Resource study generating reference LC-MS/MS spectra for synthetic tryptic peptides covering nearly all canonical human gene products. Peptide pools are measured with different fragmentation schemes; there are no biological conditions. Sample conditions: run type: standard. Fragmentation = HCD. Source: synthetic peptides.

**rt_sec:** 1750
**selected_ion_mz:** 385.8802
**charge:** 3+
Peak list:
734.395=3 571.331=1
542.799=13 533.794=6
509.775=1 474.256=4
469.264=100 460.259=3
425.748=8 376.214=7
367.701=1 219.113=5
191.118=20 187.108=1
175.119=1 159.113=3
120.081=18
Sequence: AFSVYGRLSR
Posterior probability: 99%
Mods: none | Molecular formula: C52H82N16O14 | Monoisotopic mass: 1154.6196 Da | Share of listed intensity explained: 98% | Backbone bonds with an ion: 5 of 9 | Residues the ladder does not order: Y5-S9
Fragment annotation:
| m/z | ion |
|---|---|
| 469.264 | y8++ |
| 191.118 | a2 |
| 120.081 | immonium F |
| 542.799 | y9++ |
| 425.748 | y7++ |
| 376.214 | y6++ |
| 533.794 | y9-H2O++ |
| 219.113 | b2 |
| 460.259 | y8-H2O++ |
| 159.113 | internal-SV-CO |
| 734.395 | y6-NH3 |
| 571.331 | y5-NH3 |
| 175.119 | y1 |
| 187.108 | internal-SV |
| 367.701 | y6-NH3++ |